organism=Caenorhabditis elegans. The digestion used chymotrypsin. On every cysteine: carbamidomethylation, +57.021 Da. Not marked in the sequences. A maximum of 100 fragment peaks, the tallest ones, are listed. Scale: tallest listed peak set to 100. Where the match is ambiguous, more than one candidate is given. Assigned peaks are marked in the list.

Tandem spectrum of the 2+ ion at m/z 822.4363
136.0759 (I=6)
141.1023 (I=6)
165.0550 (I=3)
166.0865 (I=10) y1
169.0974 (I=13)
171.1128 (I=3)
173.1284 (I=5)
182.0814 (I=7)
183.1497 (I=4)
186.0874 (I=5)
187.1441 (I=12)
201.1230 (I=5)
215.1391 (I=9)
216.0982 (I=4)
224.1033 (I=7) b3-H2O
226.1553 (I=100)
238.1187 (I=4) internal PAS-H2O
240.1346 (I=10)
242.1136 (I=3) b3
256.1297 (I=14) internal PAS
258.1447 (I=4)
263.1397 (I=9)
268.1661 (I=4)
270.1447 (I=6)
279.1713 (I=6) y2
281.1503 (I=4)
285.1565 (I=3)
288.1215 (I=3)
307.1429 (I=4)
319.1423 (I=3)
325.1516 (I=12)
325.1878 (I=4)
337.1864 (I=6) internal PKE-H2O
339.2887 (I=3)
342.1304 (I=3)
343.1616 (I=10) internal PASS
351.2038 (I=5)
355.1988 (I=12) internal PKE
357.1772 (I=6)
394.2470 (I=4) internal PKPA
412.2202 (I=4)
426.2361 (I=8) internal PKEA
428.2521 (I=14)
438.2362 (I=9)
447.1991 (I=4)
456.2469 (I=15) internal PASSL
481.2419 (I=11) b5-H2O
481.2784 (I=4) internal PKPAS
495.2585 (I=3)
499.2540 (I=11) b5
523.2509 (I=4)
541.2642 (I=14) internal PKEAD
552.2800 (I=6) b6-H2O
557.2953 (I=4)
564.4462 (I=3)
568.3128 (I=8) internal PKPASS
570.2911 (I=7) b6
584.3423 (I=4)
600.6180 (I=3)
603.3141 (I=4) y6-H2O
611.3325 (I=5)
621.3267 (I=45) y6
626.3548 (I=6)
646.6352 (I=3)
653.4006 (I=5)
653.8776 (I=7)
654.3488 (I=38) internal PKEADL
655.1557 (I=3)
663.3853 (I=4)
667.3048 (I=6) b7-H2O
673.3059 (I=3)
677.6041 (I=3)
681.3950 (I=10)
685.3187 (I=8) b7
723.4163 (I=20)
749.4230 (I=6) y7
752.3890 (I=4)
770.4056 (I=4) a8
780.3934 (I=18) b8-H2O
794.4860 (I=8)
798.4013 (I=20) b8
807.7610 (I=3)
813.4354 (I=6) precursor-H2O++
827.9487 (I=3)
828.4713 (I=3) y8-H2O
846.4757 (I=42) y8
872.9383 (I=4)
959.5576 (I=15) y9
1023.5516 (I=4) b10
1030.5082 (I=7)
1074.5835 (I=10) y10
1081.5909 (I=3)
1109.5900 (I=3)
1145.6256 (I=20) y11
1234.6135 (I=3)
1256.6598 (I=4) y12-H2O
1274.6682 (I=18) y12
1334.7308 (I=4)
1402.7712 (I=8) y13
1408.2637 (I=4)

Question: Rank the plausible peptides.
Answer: GSPKEADLPKPASSLF [0.99]

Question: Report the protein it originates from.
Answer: Nuclear pore complex protein npp-16 (npp-16, Q7K6X4), residues 270 to 285.

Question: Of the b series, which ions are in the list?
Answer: b3, b5, b6, b7, b8 and b10.

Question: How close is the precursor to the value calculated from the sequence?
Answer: Calculated m/z 822.4356 implies an error of +0.9 ppm.

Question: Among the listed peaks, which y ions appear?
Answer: y1, y2, y6, y7, y8, y9, y10, y11, y12 and y13.